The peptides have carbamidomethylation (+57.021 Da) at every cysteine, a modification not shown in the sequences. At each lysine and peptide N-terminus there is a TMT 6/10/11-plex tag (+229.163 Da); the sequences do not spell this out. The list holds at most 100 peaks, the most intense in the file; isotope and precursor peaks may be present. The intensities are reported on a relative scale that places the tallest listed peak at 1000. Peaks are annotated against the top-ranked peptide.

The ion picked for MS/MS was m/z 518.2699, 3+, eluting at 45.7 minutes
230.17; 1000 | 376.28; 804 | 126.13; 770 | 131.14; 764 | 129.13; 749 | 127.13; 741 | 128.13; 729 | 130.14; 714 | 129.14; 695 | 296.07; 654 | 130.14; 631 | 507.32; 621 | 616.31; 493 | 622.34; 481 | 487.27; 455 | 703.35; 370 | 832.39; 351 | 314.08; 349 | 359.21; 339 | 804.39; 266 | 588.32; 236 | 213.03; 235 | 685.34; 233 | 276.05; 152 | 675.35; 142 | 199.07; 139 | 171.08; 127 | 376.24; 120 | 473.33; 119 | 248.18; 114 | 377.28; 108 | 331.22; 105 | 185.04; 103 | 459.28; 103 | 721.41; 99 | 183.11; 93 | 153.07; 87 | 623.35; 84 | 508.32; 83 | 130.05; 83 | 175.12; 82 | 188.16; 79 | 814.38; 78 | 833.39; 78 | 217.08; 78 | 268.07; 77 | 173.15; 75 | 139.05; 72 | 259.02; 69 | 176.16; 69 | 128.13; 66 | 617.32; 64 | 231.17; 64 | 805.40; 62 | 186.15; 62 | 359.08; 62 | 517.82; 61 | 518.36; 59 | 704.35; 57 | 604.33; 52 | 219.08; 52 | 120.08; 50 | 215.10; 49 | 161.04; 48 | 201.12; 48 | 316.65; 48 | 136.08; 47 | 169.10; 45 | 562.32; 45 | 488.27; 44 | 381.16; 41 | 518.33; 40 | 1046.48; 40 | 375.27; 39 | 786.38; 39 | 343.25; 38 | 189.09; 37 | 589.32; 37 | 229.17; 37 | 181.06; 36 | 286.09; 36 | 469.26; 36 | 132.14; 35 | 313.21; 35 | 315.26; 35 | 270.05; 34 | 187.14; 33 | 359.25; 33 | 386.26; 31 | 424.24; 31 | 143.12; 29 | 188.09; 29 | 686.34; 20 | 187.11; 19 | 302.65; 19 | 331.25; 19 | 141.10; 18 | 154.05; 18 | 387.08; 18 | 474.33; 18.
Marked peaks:
126.13 tag reporter
127.13 tag reporter
128.13 tag reporter
128.13 tag reporter
129.13 tag reporter
129.14 tag reporter
130.14 tag reporter
130.14 tag reporter
131.14 tag reporter
132.14 tag reporter M+1
187.11 VD-CO internal
189.09 ES-CO internal
199.07 ES-H2O internal
215.10 VD internal
217.08 ES internal
230.17 intact tag
231.17 intact tag M+1
331.22 a1
359.21 b1
359.25 y1-NH3
376.28 y1
377.28 y1 M+1
459.28 a2
469.26 b2-H2O
487.27 b2
488.27 b2 M+1
507.32 y2
508.32 y2 M+1
588.32 a3
589.32 a3 M+1
604.33 y3-H2O
616.31 b3
617.32 b3 M+1
622.34 y3
623.35 y3 M+1
675.35 a4
685.34 b4-H2O
686.34 b4-H2O M+1
703.35 b4
704.35 b4 M+1
721.41 y4
804.39 a5
805.40 a5 M+1
814.38 b5-H2O
832.39 b5
833.39 b5 M+1
1046.48 b7
Assignment: EQESEVDMK (99%)
Elemental formula: C59[13C]8H111N13[15N]2O24S | Calculated monoisotopic mass: 1551.7856 Da | Precursor error: +1.4 ppm | Share of listed intensity explained: 77% | Bonds covered: 8 of 8 | From protein: NADH dehydrogenase [ubiquinone] iron-sulfur protein 8, mitochondrial (Ndufs8, Q8K3J1) | Protein's organism: Mus musculus | Neutral mass: 1551.788 Da

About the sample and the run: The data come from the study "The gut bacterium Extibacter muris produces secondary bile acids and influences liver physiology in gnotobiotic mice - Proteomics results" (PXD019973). Sample species: Mus musculus. The sample: material: liver. Digest: trypsin. Instrument for these spectra: Q Exactive HF.